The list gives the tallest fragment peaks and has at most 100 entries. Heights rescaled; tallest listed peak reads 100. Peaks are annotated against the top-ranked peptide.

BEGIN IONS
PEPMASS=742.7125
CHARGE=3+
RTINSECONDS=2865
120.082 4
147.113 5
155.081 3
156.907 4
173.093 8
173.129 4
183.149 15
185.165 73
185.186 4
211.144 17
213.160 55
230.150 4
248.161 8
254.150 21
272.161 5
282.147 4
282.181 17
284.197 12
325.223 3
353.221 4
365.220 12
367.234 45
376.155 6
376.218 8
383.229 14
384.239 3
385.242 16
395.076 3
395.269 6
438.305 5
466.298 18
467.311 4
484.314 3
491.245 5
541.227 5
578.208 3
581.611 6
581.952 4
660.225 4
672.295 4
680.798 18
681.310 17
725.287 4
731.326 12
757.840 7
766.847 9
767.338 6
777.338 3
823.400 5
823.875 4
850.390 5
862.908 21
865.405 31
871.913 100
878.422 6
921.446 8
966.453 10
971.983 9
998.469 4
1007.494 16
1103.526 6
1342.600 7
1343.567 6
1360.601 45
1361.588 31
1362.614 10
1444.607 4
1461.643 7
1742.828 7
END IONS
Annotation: y1 (147.11) | int(AT-H2O) (155.08) | int(AT) (173.09) | int(PL-CO) (183.15) | a2 (185.17) | int(PL) (211.14) | b2 (213.16) | y2-H2O (230.15) | y2 (248.16) | int(VAT-H2O) (254.15) | int(VAT) (272.16) | int(PLA) (282.18) | b3 (284.20) | b4-H2O (367.23) | y3 (376.22) | int(PLAT) (383.23) | b4 (385.24) | b5-H2O (466.30) | b5 (484.31) | y4 (491.25) | y11-NH3++ (672.30) | y11++ (680.80) | y12++ (731.33) | y13-H2O++ (757.84) | y13++ (766.85) | y15-H2O++ (862.91) | y7 (865.41) | y15++ (871.91) | y16++ (921.45) | y8 (966.45) | y17++ (971.98) | y18++ (1007.49) | y9 (1103.53) | y11-H2O (1342.60) | y11-NH3 (1343.57) | y11 (1360.60) | y12-NH3 (1444.61) | y12 (1461.64) | y15 (1742.83)
Top candidate: LVATVPLATPC[+57.0215]HTPNYDQTK
Assignment confidence: 99%
Mods: carbamidomethylation on C11; Calculated mass: 2225.1151 Da; Cleavages seen: 14 of 19; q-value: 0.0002; Protein: DNA, SC005 (AO090005000347, Q2USP5); Location: 56-75; Species: Aspergillus oryzae; Measured neutral mass: 2225.116 Da; Stretches of unproven order: L1-V2, P6-L7, P10-C11, P14-Y16

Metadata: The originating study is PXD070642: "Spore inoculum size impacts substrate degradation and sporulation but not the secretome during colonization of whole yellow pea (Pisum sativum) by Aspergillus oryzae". The study's record names Lathyrus oleraceus and Aspergillus oryzae RIB40. Sample conditions: material: aqueous extract of colonized pea; time: 7 days; medium: whole yellow pea (solid-state fermentation). The peptides result from digestion with trypsin. What were the spectra measured on? Orbitrap Exploris 480.